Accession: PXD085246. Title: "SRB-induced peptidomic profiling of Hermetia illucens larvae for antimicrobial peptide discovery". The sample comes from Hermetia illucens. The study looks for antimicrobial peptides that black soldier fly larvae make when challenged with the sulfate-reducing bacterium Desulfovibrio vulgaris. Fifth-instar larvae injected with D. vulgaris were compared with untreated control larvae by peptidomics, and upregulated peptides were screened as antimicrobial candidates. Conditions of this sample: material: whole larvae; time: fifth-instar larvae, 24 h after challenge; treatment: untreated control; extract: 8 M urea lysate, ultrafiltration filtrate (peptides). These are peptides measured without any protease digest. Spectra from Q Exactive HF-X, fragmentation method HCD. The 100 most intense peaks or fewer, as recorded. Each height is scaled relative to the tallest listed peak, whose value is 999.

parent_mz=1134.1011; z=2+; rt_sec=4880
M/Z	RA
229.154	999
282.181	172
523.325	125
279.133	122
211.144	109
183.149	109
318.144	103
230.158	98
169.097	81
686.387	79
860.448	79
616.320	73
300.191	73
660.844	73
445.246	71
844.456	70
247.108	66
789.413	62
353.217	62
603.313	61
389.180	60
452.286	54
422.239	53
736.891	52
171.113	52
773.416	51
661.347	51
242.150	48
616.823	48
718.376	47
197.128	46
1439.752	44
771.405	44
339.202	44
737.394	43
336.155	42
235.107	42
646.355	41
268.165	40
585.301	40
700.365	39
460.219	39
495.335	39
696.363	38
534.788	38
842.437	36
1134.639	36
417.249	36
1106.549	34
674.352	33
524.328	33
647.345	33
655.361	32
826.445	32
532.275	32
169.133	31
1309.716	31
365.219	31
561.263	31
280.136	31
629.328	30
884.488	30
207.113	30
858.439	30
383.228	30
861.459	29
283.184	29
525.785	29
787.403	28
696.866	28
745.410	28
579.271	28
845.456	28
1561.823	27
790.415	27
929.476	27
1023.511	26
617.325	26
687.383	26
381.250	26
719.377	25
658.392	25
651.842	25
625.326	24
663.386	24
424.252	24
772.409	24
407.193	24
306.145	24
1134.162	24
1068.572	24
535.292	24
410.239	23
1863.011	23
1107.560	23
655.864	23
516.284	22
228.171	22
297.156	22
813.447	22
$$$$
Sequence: GLAPLAYSAPLATTYAAAYTAPL (confidence 99%)
Mods: none
Formula: C107H163N23O31
Matched intensity: 50%
Cleavages seen: 11 of 22
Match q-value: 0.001
From protein: Uncharacterized protein (HERILL_LOCUS5691, A0A7R8ULH2)
Position in protein: 20-42
Measured neutral mass: 2266.188 Da
Residues the ladder does not order: G1-L2, P10-A16, A17-T20, P22-L23
What each peak is: 229.154: y2, 282.181: y3-H2O, 523.325: b6, 211.144: y2-H2O, 318.144: int TYA-H2O, 230.158: y2 isotope, 686.387: b7, 300.191: y3, 445.246: int PLAY, 844.456: b9, 353.217: int APLA, 603.313: int PLAYSA, 452.286: b5, 171.113: b2, 773.416: b8, 242.150: b3, 339.202: b4, 336.155: int TYA, 524.328: b6 isotope, 826.445: b9-H2O, 532.275: int PLAYS, 1309.716: b14-H2O, 383.228: y4-H2O, 283.184: y3-H2O isotope, 845.456: b9 isotope, 1561.823: b16, 1023.511: y10-H2O, 658.392: a7, 407.193: int TYAA, 306.145: int YAA